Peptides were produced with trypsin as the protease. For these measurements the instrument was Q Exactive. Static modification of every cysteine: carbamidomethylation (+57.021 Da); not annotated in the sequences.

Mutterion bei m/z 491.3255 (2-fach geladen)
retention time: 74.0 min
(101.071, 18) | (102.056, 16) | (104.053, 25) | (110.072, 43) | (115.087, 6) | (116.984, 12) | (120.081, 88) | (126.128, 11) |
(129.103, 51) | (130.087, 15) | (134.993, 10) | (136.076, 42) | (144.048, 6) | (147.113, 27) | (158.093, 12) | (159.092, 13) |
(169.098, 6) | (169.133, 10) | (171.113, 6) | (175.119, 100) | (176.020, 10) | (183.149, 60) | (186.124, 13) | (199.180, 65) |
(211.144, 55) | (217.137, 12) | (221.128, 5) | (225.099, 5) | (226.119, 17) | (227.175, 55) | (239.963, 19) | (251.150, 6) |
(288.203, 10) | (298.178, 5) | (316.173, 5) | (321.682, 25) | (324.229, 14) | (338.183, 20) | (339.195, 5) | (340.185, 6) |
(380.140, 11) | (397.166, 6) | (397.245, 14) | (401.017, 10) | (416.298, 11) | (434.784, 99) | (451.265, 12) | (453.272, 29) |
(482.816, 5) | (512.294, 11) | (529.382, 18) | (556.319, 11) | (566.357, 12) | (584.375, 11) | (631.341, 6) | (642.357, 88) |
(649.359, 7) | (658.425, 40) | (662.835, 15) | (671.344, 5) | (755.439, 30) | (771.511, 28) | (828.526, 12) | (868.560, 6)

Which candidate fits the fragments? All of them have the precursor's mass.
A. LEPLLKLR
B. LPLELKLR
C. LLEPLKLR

Which one? B, LPLELKLR.

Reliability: 0.99
Peak annotations: y1 175.119, y2 288.203, y3 416.298, y4 529.382, y5 658.425, y6 771.511, y7 868.560, y7^2+ 434.784, b2 211.144, b3 324.229, b4 453.272, b5 566.357, y1-NH3 158.093, a2 183.149, prec-NH3^2+ 482.816, internal-PLE 340.185, E immonium 102.056